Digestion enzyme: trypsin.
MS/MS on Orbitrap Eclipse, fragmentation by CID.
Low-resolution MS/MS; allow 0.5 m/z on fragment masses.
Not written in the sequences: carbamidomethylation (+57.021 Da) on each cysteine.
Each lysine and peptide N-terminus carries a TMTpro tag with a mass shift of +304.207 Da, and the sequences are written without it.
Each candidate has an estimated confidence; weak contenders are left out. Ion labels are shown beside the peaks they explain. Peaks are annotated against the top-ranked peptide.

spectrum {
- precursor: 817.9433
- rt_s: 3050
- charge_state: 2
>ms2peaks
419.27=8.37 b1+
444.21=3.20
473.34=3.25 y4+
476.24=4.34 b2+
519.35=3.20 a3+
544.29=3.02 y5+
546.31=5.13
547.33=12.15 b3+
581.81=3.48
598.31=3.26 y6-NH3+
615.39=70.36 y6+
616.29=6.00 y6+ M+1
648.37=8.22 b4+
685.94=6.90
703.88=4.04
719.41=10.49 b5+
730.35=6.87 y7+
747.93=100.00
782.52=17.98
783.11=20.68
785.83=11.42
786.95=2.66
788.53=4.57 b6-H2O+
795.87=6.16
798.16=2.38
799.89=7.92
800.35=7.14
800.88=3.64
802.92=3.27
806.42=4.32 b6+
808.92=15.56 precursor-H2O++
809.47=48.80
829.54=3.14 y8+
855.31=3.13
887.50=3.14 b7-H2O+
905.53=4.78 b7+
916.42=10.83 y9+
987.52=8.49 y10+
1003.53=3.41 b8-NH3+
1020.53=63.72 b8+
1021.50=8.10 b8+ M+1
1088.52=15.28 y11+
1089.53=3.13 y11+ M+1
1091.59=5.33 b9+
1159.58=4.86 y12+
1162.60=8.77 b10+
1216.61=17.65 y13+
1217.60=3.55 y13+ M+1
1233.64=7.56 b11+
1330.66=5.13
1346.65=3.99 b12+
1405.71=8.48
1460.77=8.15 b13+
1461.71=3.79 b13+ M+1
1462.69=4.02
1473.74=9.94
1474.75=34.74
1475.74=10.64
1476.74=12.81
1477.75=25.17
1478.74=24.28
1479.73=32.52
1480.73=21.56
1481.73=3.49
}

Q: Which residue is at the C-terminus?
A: R, that is, arginine.

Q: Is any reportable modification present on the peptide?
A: Negative.

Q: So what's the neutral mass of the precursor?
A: 1633.872 Da, from (m/z − 1.00728) × 2.

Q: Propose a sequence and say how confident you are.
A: NGATASVDAAALNR [0.99]

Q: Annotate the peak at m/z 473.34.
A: What appears at m/z 473.34 is y4+, namely the last 4 residues (ALNR), charge 1+.

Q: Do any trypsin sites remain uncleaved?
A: No missed sites.